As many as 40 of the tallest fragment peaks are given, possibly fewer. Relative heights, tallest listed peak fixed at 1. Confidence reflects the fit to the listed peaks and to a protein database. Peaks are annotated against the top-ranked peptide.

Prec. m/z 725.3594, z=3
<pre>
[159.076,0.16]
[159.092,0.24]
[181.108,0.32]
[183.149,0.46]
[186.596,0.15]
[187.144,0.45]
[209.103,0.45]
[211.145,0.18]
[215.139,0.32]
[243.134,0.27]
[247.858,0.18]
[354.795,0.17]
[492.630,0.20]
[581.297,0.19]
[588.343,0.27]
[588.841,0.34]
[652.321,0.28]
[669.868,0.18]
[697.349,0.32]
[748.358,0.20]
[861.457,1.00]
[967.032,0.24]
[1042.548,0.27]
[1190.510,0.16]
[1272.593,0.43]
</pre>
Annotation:
| m/z | ion |
|---|---|
| 159.092 | W immonium |
| 181.108 | a(2) |
| 209.103 | b(2) |
| 581.297 | b(5) |
| 652.321 | b(6) |
| 1272.593 | y(12) |
Top hit: HAIC(+57.02)VALHPGWVQTDMGGPK - about even
Precursor neutral mass: 2173.056 Da

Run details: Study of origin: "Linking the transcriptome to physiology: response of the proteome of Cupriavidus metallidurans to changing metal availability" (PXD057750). Sample source (organism): Cupriavidus metallidurans CH34. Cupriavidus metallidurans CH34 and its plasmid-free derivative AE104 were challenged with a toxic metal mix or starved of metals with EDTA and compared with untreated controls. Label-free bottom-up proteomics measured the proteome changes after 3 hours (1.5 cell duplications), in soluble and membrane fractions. Experimental condition: medium: Tris-buffered mineral salt medium with sodium gluconate. Digested with trypsin. MS instrument: Orbitrap Exploris 480 | fragmentation: HCD.